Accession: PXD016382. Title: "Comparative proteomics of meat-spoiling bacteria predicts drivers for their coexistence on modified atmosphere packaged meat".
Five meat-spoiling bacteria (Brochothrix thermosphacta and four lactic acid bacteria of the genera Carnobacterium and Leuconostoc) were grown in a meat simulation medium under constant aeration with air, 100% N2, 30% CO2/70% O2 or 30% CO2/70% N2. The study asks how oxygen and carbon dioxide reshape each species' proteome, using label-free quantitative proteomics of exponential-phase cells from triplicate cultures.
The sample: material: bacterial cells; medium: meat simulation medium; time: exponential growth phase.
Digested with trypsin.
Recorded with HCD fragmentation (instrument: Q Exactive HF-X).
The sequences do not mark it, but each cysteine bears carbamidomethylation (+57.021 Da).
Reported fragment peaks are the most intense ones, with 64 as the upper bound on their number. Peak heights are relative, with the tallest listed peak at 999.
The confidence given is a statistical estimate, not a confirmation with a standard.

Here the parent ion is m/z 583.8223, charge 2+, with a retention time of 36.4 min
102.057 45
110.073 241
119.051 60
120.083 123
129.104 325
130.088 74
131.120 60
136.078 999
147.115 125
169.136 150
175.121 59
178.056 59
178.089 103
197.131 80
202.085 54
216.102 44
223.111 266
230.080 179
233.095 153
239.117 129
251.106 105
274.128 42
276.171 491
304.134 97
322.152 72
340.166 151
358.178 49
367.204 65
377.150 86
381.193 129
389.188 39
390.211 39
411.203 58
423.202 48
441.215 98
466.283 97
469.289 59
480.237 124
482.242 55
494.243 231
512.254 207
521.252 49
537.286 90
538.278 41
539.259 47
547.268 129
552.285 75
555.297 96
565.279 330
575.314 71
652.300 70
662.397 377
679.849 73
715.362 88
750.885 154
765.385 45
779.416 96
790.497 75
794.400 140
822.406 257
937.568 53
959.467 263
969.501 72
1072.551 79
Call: NDFKPVVGYK
P(correct): 99%
Modifications: none
Chemical formula: C55H83N13O15
Monoisotopic mass: 1165.6132 Da
From protein: SRPBCC domain-containing protein (RAK27_13195, A0AAW9KBR0)
Protein positions: 34-43
Species: Carnobacterium maltaromaticum
Precursor neutral mass: 1165.630 Da
Residues whose order the peaks leave open: N1-D2, P5-V7, G8-Y9
Explained peaks: 147.12: y1, 367.20: y3, 662.40: y6, 790.50: y7, 937.57: y8, 469.29: y8^2, 230.08: b2, 377.15: b3, 129.10: y1-18, 130.09: y1-17, 202.09: a2, 575.31: prec-17^2, 120.08: F immonium, 136.08: Y immonium